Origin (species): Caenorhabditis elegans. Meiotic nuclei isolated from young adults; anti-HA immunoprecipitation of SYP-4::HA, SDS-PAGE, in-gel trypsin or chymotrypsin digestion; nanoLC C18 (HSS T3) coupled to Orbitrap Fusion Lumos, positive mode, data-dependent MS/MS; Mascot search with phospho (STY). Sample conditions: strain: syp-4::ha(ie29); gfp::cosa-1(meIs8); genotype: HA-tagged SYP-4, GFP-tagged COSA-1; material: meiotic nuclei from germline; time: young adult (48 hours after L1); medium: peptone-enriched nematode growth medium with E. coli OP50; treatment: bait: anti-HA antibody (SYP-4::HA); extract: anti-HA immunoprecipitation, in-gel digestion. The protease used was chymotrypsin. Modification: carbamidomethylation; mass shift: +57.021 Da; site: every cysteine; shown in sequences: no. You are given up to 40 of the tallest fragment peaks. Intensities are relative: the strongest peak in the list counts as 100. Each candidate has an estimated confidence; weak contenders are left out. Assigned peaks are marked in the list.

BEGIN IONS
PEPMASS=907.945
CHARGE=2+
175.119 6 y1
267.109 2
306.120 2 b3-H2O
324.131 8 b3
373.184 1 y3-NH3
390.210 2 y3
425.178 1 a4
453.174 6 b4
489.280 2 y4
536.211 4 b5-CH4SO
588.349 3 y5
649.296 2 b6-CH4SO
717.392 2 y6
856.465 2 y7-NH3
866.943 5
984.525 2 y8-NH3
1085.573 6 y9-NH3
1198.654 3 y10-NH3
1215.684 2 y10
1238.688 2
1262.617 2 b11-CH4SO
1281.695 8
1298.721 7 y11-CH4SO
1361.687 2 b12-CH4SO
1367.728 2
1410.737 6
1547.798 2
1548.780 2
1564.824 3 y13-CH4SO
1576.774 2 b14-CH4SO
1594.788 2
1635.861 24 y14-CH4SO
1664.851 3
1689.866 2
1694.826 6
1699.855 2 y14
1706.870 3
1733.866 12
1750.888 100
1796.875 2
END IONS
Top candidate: DAHEM[Oxidation]ITQREVVSQR (confidence 0.99)
PTMs: oxidation on M5
Chemical formula: C73H123N25O27S
Theoretical neutral mass: 1813.8741 Da
Protein: Mitochondrial prohibitin complex protein 1 (phb-1, Q9BKU4)
Species: Caenorhabditis elegans
Specificity: one end was not made by the enzyme